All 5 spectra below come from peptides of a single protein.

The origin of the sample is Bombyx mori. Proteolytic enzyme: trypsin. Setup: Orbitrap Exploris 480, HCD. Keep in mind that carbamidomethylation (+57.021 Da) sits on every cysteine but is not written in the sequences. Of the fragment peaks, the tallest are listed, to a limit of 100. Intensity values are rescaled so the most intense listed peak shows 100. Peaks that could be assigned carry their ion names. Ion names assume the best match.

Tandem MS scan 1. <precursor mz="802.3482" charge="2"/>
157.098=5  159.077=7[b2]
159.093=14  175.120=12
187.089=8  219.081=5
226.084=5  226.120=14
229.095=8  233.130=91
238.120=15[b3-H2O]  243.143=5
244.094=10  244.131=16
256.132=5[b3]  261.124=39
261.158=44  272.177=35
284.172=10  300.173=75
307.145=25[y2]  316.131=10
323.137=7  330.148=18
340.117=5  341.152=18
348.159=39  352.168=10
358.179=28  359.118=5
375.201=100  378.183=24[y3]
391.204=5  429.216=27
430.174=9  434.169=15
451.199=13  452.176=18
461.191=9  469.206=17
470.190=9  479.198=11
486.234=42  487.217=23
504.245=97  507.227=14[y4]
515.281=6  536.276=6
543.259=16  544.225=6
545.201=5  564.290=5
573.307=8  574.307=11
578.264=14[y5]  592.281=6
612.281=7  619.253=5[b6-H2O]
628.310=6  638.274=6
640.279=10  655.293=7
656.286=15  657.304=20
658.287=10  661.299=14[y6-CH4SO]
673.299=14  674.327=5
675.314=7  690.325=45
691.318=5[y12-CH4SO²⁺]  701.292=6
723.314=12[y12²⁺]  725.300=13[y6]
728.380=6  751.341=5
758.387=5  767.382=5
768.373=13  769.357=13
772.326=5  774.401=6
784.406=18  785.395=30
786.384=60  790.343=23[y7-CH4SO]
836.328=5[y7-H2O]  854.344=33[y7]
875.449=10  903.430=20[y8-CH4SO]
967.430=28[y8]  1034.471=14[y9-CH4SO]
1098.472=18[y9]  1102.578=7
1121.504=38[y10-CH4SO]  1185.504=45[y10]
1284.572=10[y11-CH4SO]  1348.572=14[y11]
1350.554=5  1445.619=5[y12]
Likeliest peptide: ASPYSMIEM[Oxidation]AEACK
Estimated probability: 99%
Close rivals: none found

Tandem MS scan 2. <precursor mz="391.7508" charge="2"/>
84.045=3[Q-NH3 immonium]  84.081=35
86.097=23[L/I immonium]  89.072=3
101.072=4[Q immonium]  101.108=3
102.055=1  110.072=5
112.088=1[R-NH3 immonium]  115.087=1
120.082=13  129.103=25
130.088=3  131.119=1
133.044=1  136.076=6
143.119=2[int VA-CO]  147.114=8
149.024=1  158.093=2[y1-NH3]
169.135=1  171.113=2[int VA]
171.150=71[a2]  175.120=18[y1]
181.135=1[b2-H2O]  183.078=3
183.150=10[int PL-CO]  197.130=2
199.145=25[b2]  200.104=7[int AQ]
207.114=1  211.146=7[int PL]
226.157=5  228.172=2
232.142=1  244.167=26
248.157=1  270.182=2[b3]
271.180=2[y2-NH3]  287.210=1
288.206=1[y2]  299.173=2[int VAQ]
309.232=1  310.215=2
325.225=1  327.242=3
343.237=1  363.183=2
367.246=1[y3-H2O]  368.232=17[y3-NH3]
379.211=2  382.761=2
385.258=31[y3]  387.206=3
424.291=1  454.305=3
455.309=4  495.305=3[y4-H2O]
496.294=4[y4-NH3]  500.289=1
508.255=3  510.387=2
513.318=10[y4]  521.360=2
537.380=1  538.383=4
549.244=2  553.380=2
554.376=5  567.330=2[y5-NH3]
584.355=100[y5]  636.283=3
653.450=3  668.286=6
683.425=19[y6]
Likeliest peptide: VVAQPLR
Estimated probability: 99%
Close rivals: none found

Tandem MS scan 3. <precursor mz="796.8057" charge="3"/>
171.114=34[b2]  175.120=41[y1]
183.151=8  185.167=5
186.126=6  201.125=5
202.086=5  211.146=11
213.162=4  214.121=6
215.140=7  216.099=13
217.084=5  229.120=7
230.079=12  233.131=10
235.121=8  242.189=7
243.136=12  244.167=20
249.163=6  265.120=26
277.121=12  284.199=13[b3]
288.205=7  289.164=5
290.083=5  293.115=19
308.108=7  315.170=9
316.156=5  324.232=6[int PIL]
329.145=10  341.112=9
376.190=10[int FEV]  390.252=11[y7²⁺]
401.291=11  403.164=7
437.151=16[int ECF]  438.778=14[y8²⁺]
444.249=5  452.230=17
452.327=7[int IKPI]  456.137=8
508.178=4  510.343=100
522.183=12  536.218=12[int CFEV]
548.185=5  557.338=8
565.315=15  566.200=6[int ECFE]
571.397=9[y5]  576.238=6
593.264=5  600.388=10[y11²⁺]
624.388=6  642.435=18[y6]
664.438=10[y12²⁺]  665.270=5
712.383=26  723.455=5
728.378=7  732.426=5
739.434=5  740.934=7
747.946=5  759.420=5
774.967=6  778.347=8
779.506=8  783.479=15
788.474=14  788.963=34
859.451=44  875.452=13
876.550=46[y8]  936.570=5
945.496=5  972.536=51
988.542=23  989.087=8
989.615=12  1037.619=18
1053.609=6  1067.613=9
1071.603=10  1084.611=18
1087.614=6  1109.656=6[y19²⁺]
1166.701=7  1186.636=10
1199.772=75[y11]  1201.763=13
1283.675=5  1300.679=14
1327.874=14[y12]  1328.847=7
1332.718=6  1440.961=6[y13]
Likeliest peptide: AVLECFEVIKPILPHAIALVR
Estimated probability: 99%
Close rivals: none found
Likely interfering peptide: YENDVLFFIYNR, charge 2, m/z 796.89; its peaks: 289.164 y2; 293.115 b2; 452.230 y3; 522.183 b4; 565.315 y4; 712.383 y5; 859.451 y6; 972.536 y7; 1071.603 y8; 1186.636 y9; 1300.679 y10

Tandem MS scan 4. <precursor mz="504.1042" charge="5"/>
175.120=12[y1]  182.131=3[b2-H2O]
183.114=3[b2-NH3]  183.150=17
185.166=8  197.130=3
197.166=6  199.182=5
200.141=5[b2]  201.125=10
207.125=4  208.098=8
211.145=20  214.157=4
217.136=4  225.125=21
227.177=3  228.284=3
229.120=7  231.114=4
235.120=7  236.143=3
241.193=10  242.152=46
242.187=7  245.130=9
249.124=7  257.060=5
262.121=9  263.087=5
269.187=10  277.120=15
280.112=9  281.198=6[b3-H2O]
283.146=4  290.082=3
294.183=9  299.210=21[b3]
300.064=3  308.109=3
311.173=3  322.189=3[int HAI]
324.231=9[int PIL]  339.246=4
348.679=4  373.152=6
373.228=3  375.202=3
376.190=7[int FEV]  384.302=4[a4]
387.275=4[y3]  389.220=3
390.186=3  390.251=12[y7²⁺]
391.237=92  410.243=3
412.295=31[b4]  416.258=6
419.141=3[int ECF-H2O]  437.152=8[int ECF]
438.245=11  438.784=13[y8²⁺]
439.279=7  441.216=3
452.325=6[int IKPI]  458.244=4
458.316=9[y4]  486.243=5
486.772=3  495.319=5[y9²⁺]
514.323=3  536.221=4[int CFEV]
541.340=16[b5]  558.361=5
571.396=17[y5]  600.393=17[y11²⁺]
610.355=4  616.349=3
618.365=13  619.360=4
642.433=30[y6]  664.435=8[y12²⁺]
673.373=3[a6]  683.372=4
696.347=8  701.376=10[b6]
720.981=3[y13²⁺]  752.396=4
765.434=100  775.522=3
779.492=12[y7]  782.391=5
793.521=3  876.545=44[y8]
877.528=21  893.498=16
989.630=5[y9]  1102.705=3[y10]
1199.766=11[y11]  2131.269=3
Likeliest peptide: KAVLECFEVIKPILPHAIALVR
Estimated probability: 99%
Close rivals: none found
Likely interfering peptide: LQFNIPFK, charge 2, m/z 503.79; its peaks: 242.152 b2; 294.183 y2; 389.220 b3; 391.237 y3; 616.349 b5; 618.365 y5; 765.434 y6; 893.498 y7

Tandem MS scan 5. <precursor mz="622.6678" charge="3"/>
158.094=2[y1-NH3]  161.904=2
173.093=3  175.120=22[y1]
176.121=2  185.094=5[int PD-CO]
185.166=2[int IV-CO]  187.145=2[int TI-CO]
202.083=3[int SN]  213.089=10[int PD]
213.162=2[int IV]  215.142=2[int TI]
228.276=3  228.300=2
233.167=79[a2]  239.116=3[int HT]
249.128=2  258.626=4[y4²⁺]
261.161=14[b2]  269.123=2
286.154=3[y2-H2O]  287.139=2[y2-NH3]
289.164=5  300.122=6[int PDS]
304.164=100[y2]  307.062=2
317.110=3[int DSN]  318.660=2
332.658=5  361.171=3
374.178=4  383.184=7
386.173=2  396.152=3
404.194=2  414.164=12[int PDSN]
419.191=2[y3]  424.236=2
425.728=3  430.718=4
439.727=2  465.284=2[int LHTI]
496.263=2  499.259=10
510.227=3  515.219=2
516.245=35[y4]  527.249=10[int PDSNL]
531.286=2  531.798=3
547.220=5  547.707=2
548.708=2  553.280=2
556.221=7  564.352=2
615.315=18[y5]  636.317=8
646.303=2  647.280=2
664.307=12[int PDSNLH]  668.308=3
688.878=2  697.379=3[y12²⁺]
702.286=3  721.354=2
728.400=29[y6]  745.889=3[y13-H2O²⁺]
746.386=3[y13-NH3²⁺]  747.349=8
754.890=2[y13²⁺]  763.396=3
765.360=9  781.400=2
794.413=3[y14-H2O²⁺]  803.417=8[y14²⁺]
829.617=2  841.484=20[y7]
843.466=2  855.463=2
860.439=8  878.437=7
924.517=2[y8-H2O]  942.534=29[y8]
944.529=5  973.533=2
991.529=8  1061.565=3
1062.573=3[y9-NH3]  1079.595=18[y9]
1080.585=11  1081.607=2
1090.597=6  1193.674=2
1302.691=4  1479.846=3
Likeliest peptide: LFPDSNLHTIIVPDER
Estimated probability: 99%
Close rivals: none found

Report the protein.
Gephyrin (BmGphn, A0A2Z6BY24).

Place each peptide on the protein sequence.
LFPDSNLHTIIVPDER (34-49), KAVLECFEVIKPILPHAIALVR (134-155), AVLECFEVIKPILPHAIALVR (135-155), ASPYSMIEMAEACK (191-204), VVAQPLR (229-235).

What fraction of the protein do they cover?
Coverage: 59 of 616 residues, 10%.